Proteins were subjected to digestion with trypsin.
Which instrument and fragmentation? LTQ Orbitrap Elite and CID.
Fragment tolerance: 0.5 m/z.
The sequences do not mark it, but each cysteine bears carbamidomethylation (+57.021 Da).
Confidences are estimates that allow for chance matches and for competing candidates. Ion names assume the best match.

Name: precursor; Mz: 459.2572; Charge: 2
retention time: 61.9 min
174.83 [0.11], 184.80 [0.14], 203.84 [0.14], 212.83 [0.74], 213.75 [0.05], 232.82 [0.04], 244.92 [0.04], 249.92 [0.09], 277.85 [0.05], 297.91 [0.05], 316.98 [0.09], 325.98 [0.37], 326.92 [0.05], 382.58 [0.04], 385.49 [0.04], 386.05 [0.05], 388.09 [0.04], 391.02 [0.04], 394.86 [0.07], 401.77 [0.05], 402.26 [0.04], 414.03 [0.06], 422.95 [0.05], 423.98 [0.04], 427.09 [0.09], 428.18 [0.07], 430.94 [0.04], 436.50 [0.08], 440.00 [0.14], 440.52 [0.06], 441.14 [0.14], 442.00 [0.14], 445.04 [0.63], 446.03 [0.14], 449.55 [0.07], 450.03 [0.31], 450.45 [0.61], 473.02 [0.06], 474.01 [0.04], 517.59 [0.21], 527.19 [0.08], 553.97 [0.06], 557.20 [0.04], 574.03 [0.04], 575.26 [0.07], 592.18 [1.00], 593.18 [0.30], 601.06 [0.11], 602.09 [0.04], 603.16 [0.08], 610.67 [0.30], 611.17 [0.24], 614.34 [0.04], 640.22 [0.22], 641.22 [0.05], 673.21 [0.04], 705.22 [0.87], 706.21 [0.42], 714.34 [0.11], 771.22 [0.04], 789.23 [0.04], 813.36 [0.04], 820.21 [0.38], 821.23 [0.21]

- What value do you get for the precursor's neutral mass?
  First m/z − 1.00728, then × 2: 916.500 Da.

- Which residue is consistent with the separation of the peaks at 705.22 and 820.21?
  A difference of 114.99 is observed; it matches aspartate (D), residue mass 115.03.

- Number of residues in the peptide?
  A total of 9 residues.

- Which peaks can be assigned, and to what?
  203.84 -> y2 | 316.98 -> y3 | 388.09 -> y4 | 445.04 -> y5 | 592.18 -> y6 | 705.22 -> y7 | 820.21 -> y8 | 212.83 -> b2 | 325.98 -> b3 | 473.02 -> b4 | 601.06 -> b6 | 771.22 -> b8 | 427.09 -> y5-H2O | 184.80 -> a2 | 297.91 -> a3 | 450.45 -> p-H2O^2+ | 446.03 -> y5 isotope | 593.18 -> y6 isotope | 602.09 -> b6 isotope | 706.21 -> y7 isotope | 821.23 -> y8 isotope

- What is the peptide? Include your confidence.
  PDIFGAIGK
Conf.: high, 99%
Runners-up: none

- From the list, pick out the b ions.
  b2, b3, b4, b6 and b8.